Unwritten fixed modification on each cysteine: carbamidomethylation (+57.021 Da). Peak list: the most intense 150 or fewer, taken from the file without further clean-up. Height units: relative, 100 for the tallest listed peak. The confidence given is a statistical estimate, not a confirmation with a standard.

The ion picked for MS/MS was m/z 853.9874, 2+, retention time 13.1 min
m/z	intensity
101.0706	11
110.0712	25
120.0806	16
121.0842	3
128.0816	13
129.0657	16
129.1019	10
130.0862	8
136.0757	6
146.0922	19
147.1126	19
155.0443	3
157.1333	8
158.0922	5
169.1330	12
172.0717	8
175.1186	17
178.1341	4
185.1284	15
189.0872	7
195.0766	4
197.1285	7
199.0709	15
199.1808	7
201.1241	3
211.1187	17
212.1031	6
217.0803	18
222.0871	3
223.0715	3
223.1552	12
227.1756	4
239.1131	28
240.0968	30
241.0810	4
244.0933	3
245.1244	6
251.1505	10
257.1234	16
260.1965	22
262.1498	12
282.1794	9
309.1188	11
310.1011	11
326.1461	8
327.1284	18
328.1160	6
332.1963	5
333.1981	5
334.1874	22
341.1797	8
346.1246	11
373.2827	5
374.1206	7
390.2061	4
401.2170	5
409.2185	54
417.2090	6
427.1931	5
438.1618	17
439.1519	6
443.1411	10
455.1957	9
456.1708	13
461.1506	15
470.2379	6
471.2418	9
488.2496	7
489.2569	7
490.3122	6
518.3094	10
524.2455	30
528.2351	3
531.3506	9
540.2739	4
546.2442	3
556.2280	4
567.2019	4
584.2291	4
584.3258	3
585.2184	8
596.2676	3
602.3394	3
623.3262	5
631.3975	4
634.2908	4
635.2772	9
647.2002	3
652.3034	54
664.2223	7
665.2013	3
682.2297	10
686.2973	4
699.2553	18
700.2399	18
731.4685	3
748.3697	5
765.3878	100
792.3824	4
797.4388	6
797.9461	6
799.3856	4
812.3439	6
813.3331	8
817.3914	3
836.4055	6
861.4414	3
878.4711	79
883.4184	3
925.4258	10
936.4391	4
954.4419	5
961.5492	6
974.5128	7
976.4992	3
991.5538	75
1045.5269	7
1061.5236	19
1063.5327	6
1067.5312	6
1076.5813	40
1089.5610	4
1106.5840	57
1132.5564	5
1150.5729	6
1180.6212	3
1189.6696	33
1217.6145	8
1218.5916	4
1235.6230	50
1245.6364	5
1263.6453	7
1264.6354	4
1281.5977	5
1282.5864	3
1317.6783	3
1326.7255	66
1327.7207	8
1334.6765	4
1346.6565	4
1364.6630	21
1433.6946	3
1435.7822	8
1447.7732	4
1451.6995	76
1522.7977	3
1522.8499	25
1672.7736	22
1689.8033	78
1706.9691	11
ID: IAPVHIDTESISALIK
Chance of being right: 0.99
Modified residues: none; Chemical formula: C77H131N19O24; Calculated monoisotopic mass: 1705.9614 Da; Bond coverage: 14 of 15; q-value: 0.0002; Order taken from the database: T8-E9
Peaks accounted for: 147.1126 y1, 260.1965 y2, 373.2827 y3, 531.3506 y5, 731.4685 y7, 961.5492 y9, 1076.5813 y10, 1189.6696 y11, 1326.7255 y12, 1522.8499 y14, 797.4388 y15++, 185.1284 b2, 282.1794 b3, 518.3094 b5, 631.3975 b6, 976.4992 b9, 1063.5327 b10, 1263.6453 b12, 1334.6765 b13, 1447.7732 b14, 129.1019 y1-H2O, 130.0862 y1-NH3, 1045.5269 b10-H2O, 1245.6364 b12-H2O, 623.3262 b12-H2O++, 157.1333 a2, 490.3122 a5, 1706.9691 parent, 110.0712 immonium H, 797.9461 y15++ isotope, 1327.7207 y12 isotope

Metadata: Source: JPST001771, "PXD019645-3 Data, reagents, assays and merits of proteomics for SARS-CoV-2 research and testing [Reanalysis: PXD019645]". Experimental condition: material: cells. The proteins had been digested by trypsin. Source instrument: Orbitrap Fusion Lumos.